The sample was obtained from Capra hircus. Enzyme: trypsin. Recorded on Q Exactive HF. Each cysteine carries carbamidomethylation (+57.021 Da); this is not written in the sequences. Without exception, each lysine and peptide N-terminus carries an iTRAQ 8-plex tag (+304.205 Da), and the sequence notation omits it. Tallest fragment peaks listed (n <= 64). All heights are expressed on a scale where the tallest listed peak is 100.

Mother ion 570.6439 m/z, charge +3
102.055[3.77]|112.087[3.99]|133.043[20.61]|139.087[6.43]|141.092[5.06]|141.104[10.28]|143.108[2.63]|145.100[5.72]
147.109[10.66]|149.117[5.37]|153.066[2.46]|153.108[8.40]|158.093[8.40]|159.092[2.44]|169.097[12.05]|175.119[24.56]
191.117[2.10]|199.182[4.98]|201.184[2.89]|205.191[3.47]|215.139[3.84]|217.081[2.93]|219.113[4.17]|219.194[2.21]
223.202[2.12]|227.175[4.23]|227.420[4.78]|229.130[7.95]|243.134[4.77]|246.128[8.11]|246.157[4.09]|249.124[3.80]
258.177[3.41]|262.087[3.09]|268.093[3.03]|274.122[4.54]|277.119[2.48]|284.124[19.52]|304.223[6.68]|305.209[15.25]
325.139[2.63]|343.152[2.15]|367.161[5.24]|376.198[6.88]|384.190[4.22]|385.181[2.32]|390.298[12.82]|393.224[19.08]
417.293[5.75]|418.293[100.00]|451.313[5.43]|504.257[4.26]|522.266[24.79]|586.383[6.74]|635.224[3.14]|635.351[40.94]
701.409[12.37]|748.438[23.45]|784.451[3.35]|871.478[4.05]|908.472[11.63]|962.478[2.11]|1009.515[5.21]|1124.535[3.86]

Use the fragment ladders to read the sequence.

The neutral mass of the precursor (m/z 570.6439, 3+) is 1708.910 Da.

Reading from the C-terminal end, the y series starts at water plus a proton (19.018):
y1 175.119: +156.101 = R
y2 246.157: +71.038 = A
y3 393.224: +147.067 = F
y4 522.266: +129.042 = E
y5 635.351: +113.085 = L/I
y6 748.438: +113.087 = L/I
y7 908.472: +160.034 = C(+57.02)
y8 1009.515: +101.043 = T
y9 1124.535: +115.020 = D
Difference between MH+ and the last y ion: 585.38 = a gap that this step does not resolve

Here is the b series, read from the N-terminus and starting from a proton (1.007):
b1 418.293: +417.286 = L/I with the terminal +304.21
b3 586.383: +168.090 = maybe A + P; order not shown
b4 701.409: +115.026 = D
b6 962.478: +261.069 = maybe C(+57.02) + T, or M(+15.99) + N; order not shown

Reading, N- to C-terminus: L(168.090 Da)DTCLLEFAR (unresolved stretches are given as masses). I and L are not distinguished.

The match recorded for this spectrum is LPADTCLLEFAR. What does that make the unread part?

Gap 168.090 -> PA (168.090)
Total: 1708.912 Da calculated, 1708.910 Da from the precursor.

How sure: confident, 99%
Peak annotations: 102.055 is E immonium, 112.087 is R-NH3 immonium, 133.043 is C(cam) immonium, 158.093 is y1-NH3, 169.097 is int(PA), 175.119 is y1, 191.117 is int(FA-CO), 199.182 is int(LL-CO), 215.139 is int(LE-CO), 217.081 is int(DT), 219.113 is int(FA), 227.175 is int(LL), 229.130 is y2-NH3, 243.134 is int(LE), 246.128 is int(CL-CO), 246.157 is y2, 249.124 is int(EF-CO), 262.087 is int(TC), 274.122 is int(CL), 277.119 is int(EF), 284.124 is int(PAD), 376.198 is y3-NH3, 390.298 is a1, 393.224 is y3, 418.293 is b1, 504.257 is y4-H2O, 522.266 is y4, 586.383 is b3, 635.351 is y5, 701.409 is b4, 748.438 is y6, 784.451 is b5-H2O, 908.472 is y7, 962.478 is b6, 1009.515 is y8, 1124.535 is y9